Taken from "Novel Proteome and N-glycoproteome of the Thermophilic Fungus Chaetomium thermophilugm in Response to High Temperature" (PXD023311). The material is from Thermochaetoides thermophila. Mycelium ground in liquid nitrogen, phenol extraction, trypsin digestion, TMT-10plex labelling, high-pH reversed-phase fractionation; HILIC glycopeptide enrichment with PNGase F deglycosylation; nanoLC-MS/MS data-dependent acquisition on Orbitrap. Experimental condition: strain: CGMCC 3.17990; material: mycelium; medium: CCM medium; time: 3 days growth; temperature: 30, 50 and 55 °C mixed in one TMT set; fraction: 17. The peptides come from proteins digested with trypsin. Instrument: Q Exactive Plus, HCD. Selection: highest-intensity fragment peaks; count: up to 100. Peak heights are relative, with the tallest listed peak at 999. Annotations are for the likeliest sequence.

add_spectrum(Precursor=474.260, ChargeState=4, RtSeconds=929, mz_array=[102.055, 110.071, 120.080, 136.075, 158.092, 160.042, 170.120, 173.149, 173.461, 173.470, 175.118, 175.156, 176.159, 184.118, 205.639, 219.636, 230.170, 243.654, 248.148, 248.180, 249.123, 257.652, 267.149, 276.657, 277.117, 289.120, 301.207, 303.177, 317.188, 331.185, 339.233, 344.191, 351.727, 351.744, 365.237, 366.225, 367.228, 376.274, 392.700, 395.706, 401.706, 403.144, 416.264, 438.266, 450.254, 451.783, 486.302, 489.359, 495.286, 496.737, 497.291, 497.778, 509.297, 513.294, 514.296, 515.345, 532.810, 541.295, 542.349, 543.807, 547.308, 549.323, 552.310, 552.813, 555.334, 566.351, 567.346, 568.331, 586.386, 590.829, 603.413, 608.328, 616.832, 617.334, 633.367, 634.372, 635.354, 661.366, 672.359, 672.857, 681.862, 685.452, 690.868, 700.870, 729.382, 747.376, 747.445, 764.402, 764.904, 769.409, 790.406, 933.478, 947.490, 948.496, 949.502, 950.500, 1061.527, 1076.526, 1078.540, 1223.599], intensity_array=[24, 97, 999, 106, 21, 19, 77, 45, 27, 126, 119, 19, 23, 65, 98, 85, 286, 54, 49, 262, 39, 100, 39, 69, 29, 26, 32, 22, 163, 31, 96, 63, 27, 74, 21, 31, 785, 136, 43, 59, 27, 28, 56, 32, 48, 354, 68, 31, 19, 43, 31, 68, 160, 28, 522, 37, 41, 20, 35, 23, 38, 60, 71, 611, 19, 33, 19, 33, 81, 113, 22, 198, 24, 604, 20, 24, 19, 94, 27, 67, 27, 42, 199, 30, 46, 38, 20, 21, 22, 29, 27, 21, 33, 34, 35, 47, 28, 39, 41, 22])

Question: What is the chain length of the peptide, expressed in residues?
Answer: Number of residues: 12.

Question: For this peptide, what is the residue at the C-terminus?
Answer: Residue: arginine (R).

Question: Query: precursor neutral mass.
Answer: 1893.011 Da = 4 × (m/z − 1.00728).

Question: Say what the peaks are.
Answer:
Imm-E	102.055
Imm-H	110.071
Imm-F	120.080
y1-17	158.092
y1	175.118
b1^2	184.118
cleaved tag	230.170
internal-FE-28	249.123
b2^2	257.652
internal-FE	277.117
b3^2	331.185
a1	339.233
y4^2	351.744
b1	367.228
b4^2	395.706
internal-ESDA	403.144
y5^2	416.264
y6^2	451.783
a2	486.302
b6^2	496.737
y7^2	509.297
b2	514.296
y2-17	515.345
y8-18^2	543.807
y8^2	552.813
y3-17	586.386
y3	603.413
y9-18^2	608.328
y9^2	617.334
a3	633.367
b3	661.366
y10-18^2	681.862
y4-17	685.452
y10^2	690.868
y11^2	764.402
y11^2 13C	764.904
b4	790.406

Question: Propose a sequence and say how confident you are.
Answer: [TMT6plex]-HFFESDAEVAK[TMT6plex]R (99%)

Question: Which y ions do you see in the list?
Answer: y1, y3, y4, y5, y6, y7, y8, y9, y10 and y11.

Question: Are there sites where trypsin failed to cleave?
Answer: 1 missed: after K11.

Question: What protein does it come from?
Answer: Putative transcriptional repressor protein (CTHT_0005420, G0RY49, Chaetomium thermophilum), residues 8 to 19.

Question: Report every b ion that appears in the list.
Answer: b1, b2, b3, b4 and b6.